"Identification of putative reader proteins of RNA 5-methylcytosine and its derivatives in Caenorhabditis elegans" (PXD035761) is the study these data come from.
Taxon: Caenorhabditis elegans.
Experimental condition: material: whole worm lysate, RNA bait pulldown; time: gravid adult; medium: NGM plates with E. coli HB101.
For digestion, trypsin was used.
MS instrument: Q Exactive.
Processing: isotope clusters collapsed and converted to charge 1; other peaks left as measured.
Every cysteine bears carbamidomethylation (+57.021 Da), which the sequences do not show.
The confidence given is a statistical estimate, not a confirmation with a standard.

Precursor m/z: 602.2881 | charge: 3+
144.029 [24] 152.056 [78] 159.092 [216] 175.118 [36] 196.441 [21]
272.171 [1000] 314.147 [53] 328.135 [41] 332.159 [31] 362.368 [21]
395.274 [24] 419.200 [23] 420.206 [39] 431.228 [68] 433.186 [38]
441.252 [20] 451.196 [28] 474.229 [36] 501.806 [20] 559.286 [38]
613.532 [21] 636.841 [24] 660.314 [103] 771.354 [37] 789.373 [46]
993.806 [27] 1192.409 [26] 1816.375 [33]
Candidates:
- PSFVQTELNEWSDPR, 99%
PTMs: none
Molecular formula: C80H117N21O27
Theoretical neutral mass: 1803.8428 Da
Explained intensity: 75%
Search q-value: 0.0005
Source protein: Piwi domain-containing protein (csr-1, H2KZD5)
Residues: 304-318
Species: Caenorhabditis elegans
Precursor neutral mass: 1803.842 Da
Order not shown by the fragments: P1-F3, T6-E7, L8-E10, S12-D13
Identified fragments: y1 at 175.118; y2 at 272.171; y4 at 474.229; y5 at 660.314; b3 at 332.159; b4 at 431.228; b5 at 559.286; b7 at 789.373; b3-H2O at 314.147; imm W at 159.092